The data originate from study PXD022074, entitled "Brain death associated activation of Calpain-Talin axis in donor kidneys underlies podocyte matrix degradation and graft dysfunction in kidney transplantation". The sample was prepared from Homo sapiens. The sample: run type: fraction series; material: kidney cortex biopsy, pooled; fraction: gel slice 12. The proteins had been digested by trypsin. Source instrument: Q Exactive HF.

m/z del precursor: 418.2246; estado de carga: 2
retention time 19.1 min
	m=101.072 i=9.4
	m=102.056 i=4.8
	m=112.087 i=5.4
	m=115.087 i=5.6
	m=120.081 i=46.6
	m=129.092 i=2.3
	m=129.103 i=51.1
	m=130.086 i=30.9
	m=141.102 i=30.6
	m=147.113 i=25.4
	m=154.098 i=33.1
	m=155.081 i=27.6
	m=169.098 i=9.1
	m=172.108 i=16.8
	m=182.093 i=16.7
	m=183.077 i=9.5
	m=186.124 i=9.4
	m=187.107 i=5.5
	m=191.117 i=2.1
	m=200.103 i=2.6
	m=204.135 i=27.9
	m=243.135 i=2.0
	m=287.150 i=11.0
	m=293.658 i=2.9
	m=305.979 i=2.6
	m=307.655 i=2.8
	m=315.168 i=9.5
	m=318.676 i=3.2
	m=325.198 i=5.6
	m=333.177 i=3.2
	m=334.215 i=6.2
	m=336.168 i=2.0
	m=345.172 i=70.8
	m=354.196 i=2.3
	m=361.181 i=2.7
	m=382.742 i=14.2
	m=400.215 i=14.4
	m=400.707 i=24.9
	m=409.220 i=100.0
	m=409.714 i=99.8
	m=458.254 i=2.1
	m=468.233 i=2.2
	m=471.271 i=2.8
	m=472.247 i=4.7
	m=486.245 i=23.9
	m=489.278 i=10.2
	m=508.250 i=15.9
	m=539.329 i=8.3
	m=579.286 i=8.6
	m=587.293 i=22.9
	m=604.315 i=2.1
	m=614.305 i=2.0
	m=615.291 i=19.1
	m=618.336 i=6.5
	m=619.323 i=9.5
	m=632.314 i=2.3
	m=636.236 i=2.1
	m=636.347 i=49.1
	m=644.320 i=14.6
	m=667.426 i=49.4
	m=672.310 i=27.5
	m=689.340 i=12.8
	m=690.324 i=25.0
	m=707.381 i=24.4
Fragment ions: y1 147.11, y2 204.14, y3 333.18, y4 489.28, y5 636.35, y5^2+ 318.68, y6 707.38, y6^2+ 354.20, b2 200.10, b5 632.31, b6 689.34, b6^2+ 345.17, y1-18 129.10, y1-17 130.09, y2-18 186.12, y2-17 187.11, y3-18 315.17, y4-18 471.27, y4-17 472.25, y5-18 618.34, y5-17 619.32, b2-18 182.09, b2-17 183.08, b4-17 486.25, b4-18^2+ 243.14, b5-18 614.31, b5-17 615.29, b5-18^2+ 307.66, b6-17 672.31, b6-18^2+ 336.17, a1 101.07, a2 172.11, precursor-18^2+ 409.22, precursor-17^2+ 409.71, immonium E 102.06, immonium R-17 112.09, immonium F 120.08
Top hit: QAFREGK - 99%
Elemental formula: C36H58N12O11
Mass error: -0.2 ppm
Intensity explained: 68%
Cleavages seen: 6 of 6
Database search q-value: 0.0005
Species: Homo sapiens